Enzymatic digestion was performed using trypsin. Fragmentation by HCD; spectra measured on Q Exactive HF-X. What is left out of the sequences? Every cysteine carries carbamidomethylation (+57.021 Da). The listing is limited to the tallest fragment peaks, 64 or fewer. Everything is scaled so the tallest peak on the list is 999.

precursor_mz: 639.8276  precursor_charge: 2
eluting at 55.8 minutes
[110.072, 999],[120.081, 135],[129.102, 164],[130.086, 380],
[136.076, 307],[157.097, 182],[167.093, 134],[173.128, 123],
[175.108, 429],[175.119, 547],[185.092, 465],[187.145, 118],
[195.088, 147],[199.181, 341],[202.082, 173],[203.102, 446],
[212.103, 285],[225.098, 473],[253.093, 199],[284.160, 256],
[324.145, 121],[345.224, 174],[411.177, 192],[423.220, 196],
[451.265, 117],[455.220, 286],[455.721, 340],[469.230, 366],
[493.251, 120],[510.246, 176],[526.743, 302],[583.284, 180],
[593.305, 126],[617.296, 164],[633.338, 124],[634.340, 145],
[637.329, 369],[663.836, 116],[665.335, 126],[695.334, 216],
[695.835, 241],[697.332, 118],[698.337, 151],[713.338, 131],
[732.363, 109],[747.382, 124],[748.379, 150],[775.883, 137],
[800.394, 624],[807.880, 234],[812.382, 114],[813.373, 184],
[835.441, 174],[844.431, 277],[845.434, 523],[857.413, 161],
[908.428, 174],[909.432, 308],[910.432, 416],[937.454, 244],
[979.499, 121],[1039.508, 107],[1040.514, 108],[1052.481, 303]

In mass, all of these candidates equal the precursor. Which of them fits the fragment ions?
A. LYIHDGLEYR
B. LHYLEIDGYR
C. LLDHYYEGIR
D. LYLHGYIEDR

It's C: LLDHYYEGIR.

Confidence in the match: 99%
Identified fragments:
m/z 175.119: y1
m/z 345.224: y3
m/z 637.329: y5
m/z 800.394: y6
m/z 937.454: y7
m/z 469.230: y7²⁺
m/z 1052.481: y8
m/z 526.743: y8²⁺
m/z 583.284: y9²⁺
m/z 199.181: a2
m/z 110.072: imm. H
m/z 136.076: imm. Y